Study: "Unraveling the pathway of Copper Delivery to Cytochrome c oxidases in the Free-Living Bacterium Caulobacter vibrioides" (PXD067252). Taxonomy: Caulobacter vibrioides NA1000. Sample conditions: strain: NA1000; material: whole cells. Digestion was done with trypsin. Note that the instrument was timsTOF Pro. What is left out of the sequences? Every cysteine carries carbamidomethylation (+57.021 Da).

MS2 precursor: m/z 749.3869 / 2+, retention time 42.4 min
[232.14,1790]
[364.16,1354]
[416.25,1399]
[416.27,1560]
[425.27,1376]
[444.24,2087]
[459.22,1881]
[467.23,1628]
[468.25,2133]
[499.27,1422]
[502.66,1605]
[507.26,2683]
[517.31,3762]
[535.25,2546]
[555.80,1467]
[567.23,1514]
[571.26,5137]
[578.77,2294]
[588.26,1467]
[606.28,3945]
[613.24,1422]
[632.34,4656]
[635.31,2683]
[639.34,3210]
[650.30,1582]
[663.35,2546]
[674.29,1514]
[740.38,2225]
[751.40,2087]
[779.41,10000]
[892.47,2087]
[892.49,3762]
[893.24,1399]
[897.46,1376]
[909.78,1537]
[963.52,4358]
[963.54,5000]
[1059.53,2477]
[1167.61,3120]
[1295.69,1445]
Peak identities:
y7	779.41
y6	632.34
y9	963.52
b6	606.28
y5	517.31
y8	892.49
y12-H2O^2	639.34
y11	1167.61
a5	507.26
b5	535.25
parent-H2O^2	740.38
y2	232.14
y4	416.27
y10^2	555.80
y12	1295.69
Rank 1: TTQGFALFDTAIGR (confidence 99%)
Modified residues: none | Formula: C67H104N18O21 | Monoisotopic mass: 1496.7623 Da | Explained intensity: 50% | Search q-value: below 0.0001 | Organism: Caulobacter vibrioides | Observed mass: 1496.759 Da